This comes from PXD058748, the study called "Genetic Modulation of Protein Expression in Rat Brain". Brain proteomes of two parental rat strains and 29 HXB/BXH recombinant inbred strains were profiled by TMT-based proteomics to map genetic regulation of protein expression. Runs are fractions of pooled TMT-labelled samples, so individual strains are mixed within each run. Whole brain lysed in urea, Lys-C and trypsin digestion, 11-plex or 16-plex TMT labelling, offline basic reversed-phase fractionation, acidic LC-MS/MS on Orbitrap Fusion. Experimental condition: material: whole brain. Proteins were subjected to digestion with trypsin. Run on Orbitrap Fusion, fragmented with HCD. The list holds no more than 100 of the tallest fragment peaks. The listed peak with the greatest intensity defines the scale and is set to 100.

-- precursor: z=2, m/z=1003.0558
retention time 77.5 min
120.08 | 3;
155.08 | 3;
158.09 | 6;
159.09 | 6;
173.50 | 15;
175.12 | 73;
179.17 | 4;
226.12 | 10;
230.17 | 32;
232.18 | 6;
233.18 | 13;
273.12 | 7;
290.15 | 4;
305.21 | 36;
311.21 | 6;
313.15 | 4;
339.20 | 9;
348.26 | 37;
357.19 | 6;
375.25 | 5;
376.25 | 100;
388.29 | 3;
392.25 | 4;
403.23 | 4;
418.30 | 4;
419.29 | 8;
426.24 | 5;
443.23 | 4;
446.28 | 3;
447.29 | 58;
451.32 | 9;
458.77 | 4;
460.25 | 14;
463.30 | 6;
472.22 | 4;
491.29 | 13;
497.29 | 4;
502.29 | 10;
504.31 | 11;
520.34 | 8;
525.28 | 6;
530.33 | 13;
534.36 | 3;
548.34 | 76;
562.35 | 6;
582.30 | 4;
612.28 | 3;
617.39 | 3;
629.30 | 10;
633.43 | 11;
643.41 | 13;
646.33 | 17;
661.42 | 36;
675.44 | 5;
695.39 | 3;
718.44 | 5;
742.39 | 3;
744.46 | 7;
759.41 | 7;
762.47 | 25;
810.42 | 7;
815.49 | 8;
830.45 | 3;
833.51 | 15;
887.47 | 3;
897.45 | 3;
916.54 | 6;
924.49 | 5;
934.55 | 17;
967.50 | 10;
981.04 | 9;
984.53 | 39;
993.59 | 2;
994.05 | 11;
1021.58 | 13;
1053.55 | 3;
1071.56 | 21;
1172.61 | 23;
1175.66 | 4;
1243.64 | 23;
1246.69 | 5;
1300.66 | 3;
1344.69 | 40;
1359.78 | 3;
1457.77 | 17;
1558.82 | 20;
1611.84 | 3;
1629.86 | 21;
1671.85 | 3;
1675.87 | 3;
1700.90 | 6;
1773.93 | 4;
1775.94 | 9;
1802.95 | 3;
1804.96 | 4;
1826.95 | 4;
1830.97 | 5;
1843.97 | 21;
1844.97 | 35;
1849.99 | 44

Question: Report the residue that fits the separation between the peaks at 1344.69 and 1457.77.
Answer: Measured gap 113.08 versus residue mass 113.08: a match to leucine or isoleucine (L/I).

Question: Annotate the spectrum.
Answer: y1 +R = 175.12, y2 +D = 290.15, y3 +L = 403.23, y4 +G = 460.25, y5 +W = 646.33, y6 +L = 759.41, y7 +A = 830.45, y8 +G = 887.47, y9 +P = 984.53, y10 +S = 1071.56, y11 +T = 1172.61, y12 +A = 1243.64, y13 +T = 1344.69, y14 +I = 1457.77, y15 +T = 1558.82, y16 +A = 1629.86, b1 +(tmtpro)-A = 376.25, b2 +A = 447.29, b3 +T = 548.34, b4 +I = 661.42, b5 +T = 762.47, b6 +A = 833.51, b7 +T = 934.55, b8 +S = 1021.58, b10 +PG = 1175.66, b11 +A = 1246.69, b12 +L = 1359.78, y1-NH3 = 158.09, y2-NH3 = 273.12, y4-NH3 = 443.23, y5-NH3 = 629.30, y6-NH3 = 742.39, y9-NH3 = 967.50, y10-H2O = 1053.55, y16-H2O = 1611.84, b3-H2O = 530.33, b4-H2O = 643.41, b5-H2O = 744.46, b6-H2O = 815.49, b7-H2O = 916.54, a1 = 348.26, a2 = 419.29, a3 = 520.34, a4 = 633.43, a8 = 993.59, precursor-H2O^2+ = 994.05, int(PG) = 155.08, int(PGA) = 226.12, int(SPGA) = 313.15, int(PGAL) = 339.20, int(LWG) = 357.19, int(WGLD) = 472.22, int(PGALW) = 525.28, int(PGALWG) = 582.30, Imm-W = 159.09, whole tag = 305.21

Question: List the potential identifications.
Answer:
1) (tmtpro)-AATITATSPGALWGLDR, probability 99%

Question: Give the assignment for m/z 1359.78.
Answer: For m/z 1359.78, the assignment is b12: the first 12 residues (AATITATSPGAL), charge 1+.